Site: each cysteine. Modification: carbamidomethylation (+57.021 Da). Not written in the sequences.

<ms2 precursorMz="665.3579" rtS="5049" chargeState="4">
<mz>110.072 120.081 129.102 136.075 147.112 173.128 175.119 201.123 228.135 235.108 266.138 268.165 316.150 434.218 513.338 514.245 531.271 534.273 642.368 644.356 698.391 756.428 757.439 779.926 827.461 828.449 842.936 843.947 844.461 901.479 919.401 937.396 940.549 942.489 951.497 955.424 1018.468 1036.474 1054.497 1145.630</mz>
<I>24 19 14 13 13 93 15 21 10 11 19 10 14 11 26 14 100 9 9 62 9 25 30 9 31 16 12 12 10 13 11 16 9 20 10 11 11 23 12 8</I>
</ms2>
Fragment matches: y1 at 175.119, y3 at 434.218, y4 at 531.271, y4^2 at 266.138, y5 at 644.356, y6 at 757.439, b2 at 201.123, b3 at 316.150, b11 at 1145.630, b13^2 at 698.391, b14^2 at 779.926, b15^2 at 843.947, b17^2 at 951.497, y4-17 at 514.245, b17-18^2 at 942.489, a2 at 173.128, immonium H at 110.072, immonium Y at 136.075
Leading candidate: SLDAPLHVVNVHLYQNTILPMQR (99%)
Modified residues: none
Calculated mass: 2657.4112 Da
Intensity explained: 60%
Source protein: Alpha-glucosidase (LOC101256971, A0A3Q7GFG8)
Residues: 749-771
Order taken from the database: S1-L2, A4-V11, H12-L13, N16-T17, M21-Q22

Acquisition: The biological material was derived from Solanum lycopersicum. Conditions of this sample: strain: Micro-Tom; material: stamens from 10 mm floral buds. Proteolysis: trypsin. Acquisition was done on Q Exactive.